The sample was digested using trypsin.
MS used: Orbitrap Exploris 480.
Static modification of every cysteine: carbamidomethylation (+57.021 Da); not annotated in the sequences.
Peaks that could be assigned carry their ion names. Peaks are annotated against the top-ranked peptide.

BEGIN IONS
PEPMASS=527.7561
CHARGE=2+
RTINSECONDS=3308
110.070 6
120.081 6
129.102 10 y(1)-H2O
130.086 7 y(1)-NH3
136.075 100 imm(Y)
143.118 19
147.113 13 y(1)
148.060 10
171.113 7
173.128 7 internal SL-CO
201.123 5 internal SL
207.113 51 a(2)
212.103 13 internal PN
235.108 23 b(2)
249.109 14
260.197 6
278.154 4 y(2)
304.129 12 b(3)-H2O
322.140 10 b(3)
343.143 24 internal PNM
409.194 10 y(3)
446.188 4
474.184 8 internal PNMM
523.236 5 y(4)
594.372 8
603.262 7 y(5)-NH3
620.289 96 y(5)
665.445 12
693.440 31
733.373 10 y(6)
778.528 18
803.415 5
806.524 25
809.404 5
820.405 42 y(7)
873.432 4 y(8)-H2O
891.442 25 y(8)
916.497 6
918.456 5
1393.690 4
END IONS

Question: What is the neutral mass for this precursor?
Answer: Subtract 1.00728 from the m/z and multiply the result by 2: 1053.498 Da.

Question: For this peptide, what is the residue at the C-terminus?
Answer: Lysine, symbol K.

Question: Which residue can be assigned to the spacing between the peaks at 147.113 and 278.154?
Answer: Gap: 131.041 | Match: methionine (M) | Residue mass: 131.040

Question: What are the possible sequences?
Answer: YASLPNMMK, probability 99%